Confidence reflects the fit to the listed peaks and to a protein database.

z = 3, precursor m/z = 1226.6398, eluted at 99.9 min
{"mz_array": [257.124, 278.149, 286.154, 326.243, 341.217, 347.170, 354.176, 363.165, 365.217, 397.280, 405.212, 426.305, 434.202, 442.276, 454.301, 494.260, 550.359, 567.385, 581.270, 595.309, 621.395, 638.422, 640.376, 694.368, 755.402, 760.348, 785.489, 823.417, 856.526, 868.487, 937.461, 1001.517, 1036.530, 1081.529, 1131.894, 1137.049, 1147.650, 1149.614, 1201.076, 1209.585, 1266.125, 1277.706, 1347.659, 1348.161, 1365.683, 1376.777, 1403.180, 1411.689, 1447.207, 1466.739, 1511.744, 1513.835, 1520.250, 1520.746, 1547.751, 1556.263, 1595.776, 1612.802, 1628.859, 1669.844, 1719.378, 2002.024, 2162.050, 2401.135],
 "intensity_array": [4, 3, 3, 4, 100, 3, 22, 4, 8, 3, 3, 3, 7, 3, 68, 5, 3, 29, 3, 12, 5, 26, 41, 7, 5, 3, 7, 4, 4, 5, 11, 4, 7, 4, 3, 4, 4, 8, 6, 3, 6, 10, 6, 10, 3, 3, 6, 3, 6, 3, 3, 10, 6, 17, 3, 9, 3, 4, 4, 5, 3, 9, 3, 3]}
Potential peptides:
1. [Carbamidomethyl]-ALVLIAFAQYLQQC[Carbamidomethyl]PFEDHVKLVNEVTEFAK	more likely than not
Measured neutral mass: 3676.898 Da
Fragment annotation: 257.12 -> int QQ; 326.24 -> int LVL; 341.22 -> b3; 347.17 -> int FAQ; 363.17 -> int AQY; 365.22 -> y3; 397.28 -> int VLIA; 405.21 -> int QYL; 426.31 -> a4; 454.30 -> b4; 494.26 -> y4; 567.39 -> b5; 595.31 -> y5; 638.42 -> b6; 694.37 -> y6; 785.49 -> b7; 823.42 -> y7; 856.53 -> b8; 937.46 -> y8; 1001.52 -> y17++; 1036.53 -> y9; 1081.53 -> y18++; 1137.05 -> y19-NH3++; 1147.65 -> b10; 1149.61 -> y10; 1201.08 -> y20-NH3++; 1209.59 -> y20++; 1266.13 -> y21++; 1277.71 -> y11; 1347.66 -> y22++; 1348.16 -> y22++ isotope; 1376.78 -> y12; 1403.18 -> y23-NH3++; 1411.69 -> y23++; 1447.21 -> y24++; 1511.74 -> y25-H2O++; 1513.84 -> y13; 1520.75 -> y25++; 1547.75 -> y26-NH3++; 1556.26 -> y26++; 1612.80 -> y27++; 1628.86 -> y14; 2002.02 -> y17; 2162.05 -> y18; 2401.14 -> y20-NH3

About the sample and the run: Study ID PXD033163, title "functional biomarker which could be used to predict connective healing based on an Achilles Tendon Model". This one is from Homo sapiens. Experimental condition: material: Achilles tendon biopsy; clinical group: acute Achilles tendon rupture; method: C18 nanoLC, Q Exactive HF, data-dependent HCD. Proteins were subjected to digestion with trypsin. Fragmentation | HCD.